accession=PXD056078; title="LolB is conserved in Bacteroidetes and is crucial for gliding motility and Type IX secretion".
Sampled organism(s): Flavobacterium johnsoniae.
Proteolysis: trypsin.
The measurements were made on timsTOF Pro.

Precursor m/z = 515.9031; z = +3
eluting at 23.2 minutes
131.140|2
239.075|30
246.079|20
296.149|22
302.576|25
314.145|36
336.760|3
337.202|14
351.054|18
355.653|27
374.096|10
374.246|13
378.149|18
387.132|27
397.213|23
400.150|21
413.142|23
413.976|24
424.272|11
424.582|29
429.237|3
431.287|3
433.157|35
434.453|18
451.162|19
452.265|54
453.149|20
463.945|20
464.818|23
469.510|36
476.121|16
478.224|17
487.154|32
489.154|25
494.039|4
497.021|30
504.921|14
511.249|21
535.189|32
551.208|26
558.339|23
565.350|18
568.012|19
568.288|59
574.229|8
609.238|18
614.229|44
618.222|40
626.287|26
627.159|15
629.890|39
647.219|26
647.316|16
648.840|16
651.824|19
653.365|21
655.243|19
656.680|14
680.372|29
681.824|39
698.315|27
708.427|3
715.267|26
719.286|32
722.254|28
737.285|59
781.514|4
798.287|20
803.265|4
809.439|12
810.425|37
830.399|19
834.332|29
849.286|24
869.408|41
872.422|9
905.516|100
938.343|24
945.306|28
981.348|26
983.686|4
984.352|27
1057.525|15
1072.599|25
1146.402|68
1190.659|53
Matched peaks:
452.265 y4
565.350 y5
680.372 y6
551.208 b5
737.285 b6
981.348 b8
719.286 b6-H2O
Proposed peptides:
1. TSM(+15.99)NTWEDIPAHK 90%
Mods: oxidation on M3 | Molecular formula: C66H100N18O23S | Mass error: -3.5 ppm | Matched intensity: 12% | Residues the ladder does not order: T1-T5, P10-K13